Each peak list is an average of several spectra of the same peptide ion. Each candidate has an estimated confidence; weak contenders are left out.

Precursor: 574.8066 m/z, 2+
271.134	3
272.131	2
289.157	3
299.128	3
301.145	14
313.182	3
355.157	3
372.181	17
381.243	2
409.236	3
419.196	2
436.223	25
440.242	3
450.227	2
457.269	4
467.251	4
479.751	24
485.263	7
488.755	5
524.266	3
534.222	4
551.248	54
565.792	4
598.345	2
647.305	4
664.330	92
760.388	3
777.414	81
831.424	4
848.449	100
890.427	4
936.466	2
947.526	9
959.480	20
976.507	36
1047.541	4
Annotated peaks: 289.16 y2 | 436.22 y3 | 551.25 y4 | 664.33 y5 | 777.41 y6 | 848.45 y7 | 976.51 y8 | 488.76 y8++ | 1047.54 y9 | 301.15 b3 | 372.18 b4 | 485.26 b5 | 598.35 b6 | 272.13 y2-NH3 | 419.20 y3-NH3 | 534.22 y4-NH3 | 647.31 y5-NH3 | 760.39 y6-NH3 | 831.42 y7-NH3 | 959.48 y8-NH3 | 479.75 y8-H2O++ | 355.16 b4-NH3 | 467.25 b5-H2O | 457.27 a5 | 565.79 precursor-H2O++ | 271.13 AQA internal | 313.18 QAL internal
Best candidate: TAQALLDFNR
ID confidence: near certain
Mods: none; Elemental formula: C50H81N15O16; Calculated monoisotopic mass: 1147.5986 Da; Intensity explained: 94%; Cleavages seen: 8 of 9

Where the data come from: Source organism: Zea mays. Fragmentation | CID.